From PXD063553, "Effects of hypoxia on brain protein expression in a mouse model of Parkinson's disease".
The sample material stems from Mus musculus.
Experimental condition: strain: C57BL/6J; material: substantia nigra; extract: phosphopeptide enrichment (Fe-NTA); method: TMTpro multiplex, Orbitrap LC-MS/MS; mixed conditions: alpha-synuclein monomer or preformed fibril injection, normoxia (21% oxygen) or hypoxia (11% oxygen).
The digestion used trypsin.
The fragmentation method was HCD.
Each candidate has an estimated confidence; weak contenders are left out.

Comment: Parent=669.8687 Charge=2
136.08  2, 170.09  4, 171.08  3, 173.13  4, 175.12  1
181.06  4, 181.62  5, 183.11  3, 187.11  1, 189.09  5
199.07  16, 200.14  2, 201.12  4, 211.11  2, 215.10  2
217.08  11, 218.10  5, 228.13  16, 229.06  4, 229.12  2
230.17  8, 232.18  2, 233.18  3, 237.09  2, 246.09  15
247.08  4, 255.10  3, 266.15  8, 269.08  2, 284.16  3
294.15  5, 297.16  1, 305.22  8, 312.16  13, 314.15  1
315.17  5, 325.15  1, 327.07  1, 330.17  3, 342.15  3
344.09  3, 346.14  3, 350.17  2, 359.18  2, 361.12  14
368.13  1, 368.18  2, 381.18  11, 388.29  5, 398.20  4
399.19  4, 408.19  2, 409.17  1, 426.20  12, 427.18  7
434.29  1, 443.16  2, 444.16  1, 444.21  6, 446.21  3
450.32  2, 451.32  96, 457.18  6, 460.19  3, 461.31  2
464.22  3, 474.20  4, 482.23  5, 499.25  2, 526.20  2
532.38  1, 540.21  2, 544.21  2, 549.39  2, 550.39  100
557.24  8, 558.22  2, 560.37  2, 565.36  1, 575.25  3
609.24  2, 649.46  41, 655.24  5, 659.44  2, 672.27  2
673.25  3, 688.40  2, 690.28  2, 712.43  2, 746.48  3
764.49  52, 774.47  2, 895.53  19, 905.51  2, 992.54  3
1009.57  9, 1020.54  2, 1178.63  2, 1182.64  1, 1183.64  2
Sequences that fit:
1) ESLNMDVVK[TMTpro]	very strong
Modified residues: a TMTpro tag on K9; Chemical formula: C51[13C]7H100N12[15N]2O19S; Explained intensity: 76%; Bonds covered: 7 of 8; Source protein: Kinesin light chain 1 (Klc1, O88447); Protein positions: 522-530; Observed mass: 1337.723 Da
Marked peaks: 173.13 (internal-SL-CO), 183.11 (internal-SL-H2O), 187.11 (internal-DV-CO), 189.09 (a2), 199.07 (b2-H2O), 200.14 (internal-LN-CO), 201.12 (internal-SL), 215.10 (internal-DV), 217.08 (b2), 218.10 (internal-NM-CO), 228.13 (internal-LN), 246.09 (internal-NM), 247.08 (internal-MD), 297.16 (internal-SLN-H2O), 305.22 (whole tag), 312.16 (b3-H2O), 315.17 (internal-SLN), 330.17 (b3), 346.14 (internal-MDV), 359.18 (internal-LNM), 361.12 (internal-NMD), 426.20 (b4-H2O), 427.18 (b4-NH3), 434.29 (y1-NH3), 444.21 (b4), 446.21 (internal-SLNM), 451.32 (y1), 460.19 (internal-NMDV), 474.20 (internal-LNMD), 532.38 (y2-H2O), 550.39 (y2), 557.24 (b5-H2O), 558.22 (b5-NH3), 575.25 (b5), 649.46 (y3), 672.27 (b6-H2O), 673.25 (b6-NH3), 690.28 (b6), 746.48 (y4-H2O), 764.49 (y4), 895.53 (y5), 992.54 (y6-NH3), 1009.57 (y6)